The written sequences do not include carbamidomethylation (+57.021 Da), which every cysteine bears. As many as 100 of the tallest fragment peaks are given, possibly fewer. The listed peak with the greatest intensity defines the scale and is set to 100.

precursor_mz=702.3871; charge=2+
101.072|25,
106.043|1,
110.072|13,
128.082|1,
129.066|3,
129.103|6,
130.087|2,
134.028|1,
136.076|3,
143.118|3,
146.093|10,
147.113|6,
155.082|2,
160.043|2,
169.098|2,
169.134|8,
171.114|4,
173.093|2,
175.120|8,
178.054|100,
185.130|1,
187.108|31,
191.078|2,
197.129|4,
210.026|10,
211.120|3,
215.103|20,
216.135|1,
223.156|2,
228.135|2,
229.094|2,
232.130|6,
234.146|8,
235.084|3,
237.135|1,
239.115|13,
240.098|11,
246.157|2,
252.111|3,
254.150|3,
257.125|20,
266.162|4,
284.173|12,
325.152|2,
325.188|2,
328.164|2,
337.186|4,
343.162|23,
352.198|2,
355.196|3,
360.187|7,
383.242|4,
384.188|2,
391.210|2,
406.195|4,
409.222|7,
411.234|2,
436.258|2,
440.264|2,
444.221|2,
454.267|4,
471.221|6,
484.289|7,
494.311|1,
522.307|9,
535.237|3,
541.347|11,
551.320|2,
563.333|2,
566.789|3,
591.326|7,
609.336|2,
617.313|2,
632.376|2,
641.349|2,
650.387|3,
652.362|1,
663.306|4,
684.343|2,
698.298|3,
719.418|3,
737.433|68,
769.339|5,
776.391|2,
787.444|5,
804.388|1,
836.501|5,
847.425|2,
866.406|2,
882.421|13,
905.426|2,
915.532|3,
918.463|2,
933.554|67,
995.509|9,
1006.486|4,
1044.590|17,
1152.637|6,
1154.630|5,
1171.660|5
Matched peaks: 147.113 is y1 +K, 284.173 is y2 +H, 383.242 is y3 +V, 484.289 is y4 +T, 737.433 is y7 +PGV, 836.501 is y8 +V, 933.554 is y9 +P, 215.103 is b2 +DV, 343.162 is b3 +Q, 471.221 is b4 +Q, 129.103 is y1-H2O, 130.087 is y1-NH3, 266.162 is y2-H2O, 719.418 is y7-H2O, 1044.590 is y10-NH3, 522.307 is y10-H2O++, 1171.660 is y11-H2O, 325.152 is b3-H2O, 804.388 is b8-NH3, 187.108 is a2, 155.082 is int(PG), 169.134 is int(PV-CO), 197.129 is int(PV), 228.135 is int(VQ), 237.135 is int(VH), 254.150 is int(VPG), 257.125 is int(QQ), 325.188 is int(QPV), 355.196 is int(PGVT), 454.267 is int(PGVTV), 551.320 is int(PVPGVT), 591.326 is int(PGVTVH), 101.072 is imm(Q), 110.072 is imm(H)
Proposed sequence: DVQQPVPGVTVHK [99%]
PTMs: none | Molecular formula: C62H102N18O19 | Precursor mass error: +2.0 ppm | Explained intensity: 54% | Cleavages seen: 9 of 12 | Neutral mass: 1402.760 Da | Order not shown by the fragments: D1-V2, P7-V9

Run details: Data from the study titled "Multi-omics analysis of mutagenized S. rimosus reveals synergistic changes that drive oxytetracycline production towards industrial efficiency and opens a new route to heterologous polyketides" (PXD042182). Sample source (organism): Streptomyces rimosus subsp. rimosus. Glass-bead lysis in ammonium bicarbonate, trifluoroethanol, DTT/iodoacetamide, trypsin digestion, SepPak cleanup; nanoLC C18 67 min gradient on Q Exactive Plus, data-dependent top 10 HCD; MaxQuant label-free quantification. Sample details: material: cells. Proteins were cut into peptides with trypsin. Where isotope peaks gave a fragment's charge, it was converted to its singly charged m/z.